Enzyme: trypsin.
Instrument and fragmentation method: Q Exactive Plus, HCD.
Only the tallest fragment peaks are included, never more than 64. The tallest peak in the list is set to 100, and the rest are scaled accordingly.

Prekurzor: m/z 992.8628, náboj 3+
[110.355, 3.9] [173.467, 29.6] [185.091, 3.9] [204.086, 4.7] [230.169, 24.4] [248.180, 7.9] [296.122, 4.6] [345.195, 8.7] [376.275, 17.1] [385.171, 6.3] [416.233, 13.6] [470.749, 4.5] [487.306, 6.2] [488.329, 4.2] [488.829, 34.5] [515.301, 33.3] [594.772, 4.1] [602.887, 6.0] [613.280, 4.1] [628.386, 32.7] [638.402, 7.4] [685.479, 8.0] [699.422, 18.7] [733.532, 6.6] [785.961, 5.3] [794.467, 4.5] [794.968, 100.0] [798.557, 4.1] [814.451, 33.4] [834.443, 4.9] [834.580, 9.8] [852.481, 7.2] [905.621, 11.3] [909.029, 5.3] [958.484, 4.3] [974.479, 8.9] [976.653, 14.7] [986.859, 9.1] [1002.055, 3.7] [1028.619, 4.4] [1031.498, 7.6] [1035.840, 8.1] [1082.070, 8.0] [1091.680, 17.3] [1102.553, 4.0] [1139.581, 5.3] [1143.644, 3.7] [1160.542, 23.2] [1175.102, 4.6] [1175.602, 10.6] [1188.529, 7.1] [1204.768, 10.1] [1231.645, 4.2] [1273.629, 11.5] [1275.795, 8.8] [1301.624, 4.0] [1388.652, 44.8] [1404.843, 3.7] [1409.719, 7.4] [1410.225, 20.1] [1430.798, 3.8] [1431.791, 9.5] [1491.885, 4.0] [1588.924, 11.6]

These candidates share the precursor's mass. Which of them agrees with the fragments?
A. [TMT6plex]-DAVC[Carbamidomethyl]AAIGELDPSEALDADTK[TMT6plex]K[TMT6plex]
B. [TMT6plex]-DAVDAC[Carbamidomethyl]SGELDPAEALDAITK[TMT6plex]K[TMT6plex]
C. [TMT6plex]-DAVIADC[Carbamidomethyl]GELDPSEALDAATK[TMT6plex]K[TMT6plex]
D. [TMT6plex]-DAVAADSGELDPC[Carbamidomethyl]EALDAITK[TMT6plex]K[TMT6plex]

Choice C ([TMT6plex]-DAVIADC[Carbamidomethyl]GELDPSEALDAATK[TMT6plex]K[TMT6plex]).

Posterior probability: 0.99
Peak assignments: 376.275 is y(1), 733.532 is y(2), 834.580 is y(3), 905.621 is y(4), 976.653 is y(5), 488.829 is y(5)(2+), 1091.680 is y(6), 1204.768 is y(7), 602.887 is y(7)(2+), 1275.795 is y(8), 638.402 is y(8)(2+), 1404.843 is y(9), 1491.885 is y(10), 1588.924 is y(11), 794.968 is y(11)(2+), 852.481 is y(12)(2+), 909.029 is y(13)(2+), 1002.055 is y(15)(2+), 1082.070 is y(16)(2+), 1139.581 is y(17)(2+), 1175.102 is y(18)(2+), 1231.645 is y(19)(2+), 345.195 is b(1), 416.233 is b(2), 515.301 is b(3), 628.386 is b(4), 699.422 is b(5), 814.451 is b(6), 974.479 is b(7), 1031.498 is b(8), 1160.542 is b(9), 1273.629 is b(10), 1388.652 is b(11), 785.961 is y(11)-18(2+), 487.306 is a(3), 986.859 is prec-18(3+), 185.091 is internal PS, 385.171 is internal PSEA, 613.280 is internal PSEALD, 230.169 is whole tag, 1175.602 is y(18)(2+) M+1
Another precursor seems to contribute: [TMT6plex]-EHSFLDDDLPVIK[TMT6plex], 2+, precursor 993.55. Ions: 685.479 is y(4), 958.484 is b(6), 1028.619 is y(7), 1143.644 is y(8), 1188.529 is b(8), 1301.624 is b(9)